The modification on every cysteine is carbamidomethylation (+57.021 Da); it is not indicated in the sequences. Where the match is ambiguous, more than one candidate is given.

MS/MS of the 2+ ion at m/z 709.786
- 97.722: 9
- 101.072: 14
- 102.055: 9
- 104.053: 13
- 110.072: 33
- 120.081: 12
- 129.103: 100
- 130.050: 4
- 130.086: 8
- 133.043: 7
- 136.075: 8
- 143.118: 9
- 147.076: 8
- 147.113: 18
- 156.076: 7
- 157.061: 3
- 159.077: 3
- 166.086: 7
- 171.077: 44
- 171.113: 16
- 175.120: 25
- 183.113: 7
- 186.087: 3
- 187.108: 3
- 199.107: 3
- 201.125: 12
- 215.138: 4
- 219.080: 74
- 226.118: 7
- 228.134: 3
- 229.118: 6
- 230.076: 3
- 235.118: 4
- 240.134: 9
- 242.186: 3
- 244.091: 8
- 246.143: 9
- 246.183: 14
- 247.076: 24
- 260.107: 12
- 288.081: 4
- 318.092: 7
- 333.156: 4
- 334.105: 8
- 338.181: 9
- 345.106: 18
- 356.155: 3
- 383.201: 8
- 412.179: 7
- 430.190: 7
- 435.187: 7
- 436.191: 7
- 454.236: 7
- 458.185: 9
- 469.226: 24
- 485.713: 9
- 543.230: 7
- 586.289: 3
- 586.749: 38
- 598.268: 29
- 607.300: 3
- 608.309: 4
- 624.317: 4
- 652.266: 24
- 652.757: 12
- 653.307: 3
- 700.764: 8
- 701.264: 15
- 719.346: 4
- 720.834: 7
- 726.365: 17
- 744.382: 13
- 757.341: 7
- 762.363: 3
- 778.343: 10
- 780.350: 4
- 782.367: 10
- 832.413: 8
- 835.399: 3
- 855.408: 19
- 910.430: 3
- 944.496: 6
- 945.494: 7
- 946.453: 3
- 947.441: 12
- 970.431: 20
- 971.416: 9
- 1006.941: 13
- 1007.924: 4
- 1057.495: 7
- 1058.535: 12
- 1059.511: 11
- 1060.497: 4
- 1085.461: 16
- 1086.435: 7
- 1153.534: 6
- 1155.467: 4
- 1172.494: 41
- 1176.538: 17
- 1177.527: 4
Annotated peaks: 102.055 -> Imm-E, 104.053 -> Imm-M, 136.075 -> Imm-Y, 175.120 -> y_1, 219.080 -> a_2, 247.076 -> b_2, 318.092 -> internal SDD, 334.105 -> b_3, 338.181 -> y_2, 469.226 -> y_3, 485.713 -> y_7++, 543.230 -> y_8++, 586.749 -> y_9++, 598.268 -> y_4, 652.266 -> y_10++, 701.264 -> precursor-NH3++, 726.365 -> y_5, 855.408 -> y_6, 970.431 -> y_7, 1085.461 -> y_8, 1155.467 -> y_9-NH3, 1172.494 -> y_9
Matches:
  DMSDDEKEMYR: secure
PTMs: none | Molecular formula: C56H87N15O24S2 | Calculated mass: 1417.5490 Da | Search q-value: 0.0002 | Source protein: HMG box domain-containing protein (NEMVEDRAFT_v1g88472, A7RP25) | Position in protein: 152-162

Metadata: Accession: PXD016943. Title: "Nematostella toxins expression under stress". Sample organism: Nematostella vectensis. Experimental condition: material: whole polyps (3 females pooled); strain: North Carolina population; treatment: control (20 °C, normal conditions). Digestion: trypsin. Spectra from Q Exactive, fragmentation method HCD.